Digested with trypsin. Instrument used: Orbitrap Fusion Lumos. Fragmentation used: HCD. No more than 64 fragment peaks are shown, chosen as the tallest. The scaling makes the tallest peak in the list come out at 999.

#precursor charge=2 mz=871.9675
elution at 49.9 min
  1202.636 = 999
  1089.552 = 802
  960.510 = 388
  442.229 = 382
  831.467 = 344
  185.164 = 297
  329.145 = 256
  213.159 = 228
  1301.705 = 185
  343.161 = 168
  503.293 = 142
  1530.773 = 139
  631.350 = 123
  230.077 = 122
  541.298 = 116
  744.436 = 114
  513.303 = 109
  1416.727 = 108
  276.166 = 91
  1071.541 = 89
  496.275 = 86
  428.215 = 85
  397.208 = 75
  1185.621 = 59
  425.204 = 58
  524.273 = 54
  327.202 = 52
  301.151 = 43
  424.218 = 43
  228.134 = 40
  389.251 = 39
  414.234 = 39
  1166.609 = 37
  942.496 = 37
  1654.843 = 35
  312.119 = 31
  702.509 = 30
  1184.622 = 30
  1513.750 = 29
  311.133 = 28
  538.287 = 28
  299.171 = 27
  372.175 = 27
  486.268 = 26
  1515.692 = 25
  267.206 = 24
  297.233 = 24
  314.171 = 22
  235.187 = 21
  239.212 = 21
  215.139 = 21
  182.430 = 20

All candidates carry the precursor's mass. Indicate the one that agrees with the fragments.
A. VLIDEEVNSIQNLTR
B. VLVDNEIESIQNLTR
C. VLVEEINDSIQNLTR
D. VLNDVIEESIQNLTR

Best fit: D
b and y ions matched to peaks: 8 for A, 11 for B, 8 for C and 16 for D.

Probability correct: 99%
Annotation:
* 1202.64 = y10
* 1089.55 = y9
* 960.51 = y8
* 442.23 = b4
* 831.47 = y7
* 185.16 = a2
* 329.15 = internal NDV
* 213.16 = b2
* 1301.71 = y11
* 343.16 = internal LND
* 503.29 = y4
* 1530.77 = y13
* 631.35 = y5
* 230.08 = internal ND
* 541.30 = b5
* 744.44 = y6
* 513.30 = a5
* 1416.73 = y12
* 276.17 = y2
* 1071.54 = y9-H2O
* 425.20 = b4-NH3
* 524.27 = b5-NH3
* 327.20 = b3
* 424.22 = b4-H2O
* 228.13 = internal LN
* 389.25 = y3
* 414.23 = a4
* 942.50 = y8-H2O
* 1184.62 = y10-H2O
* 1513.75 = y13-NH3
* 372.18 = internal IEE
* 486.27 = y4-NH3
* 215.14 = internal LT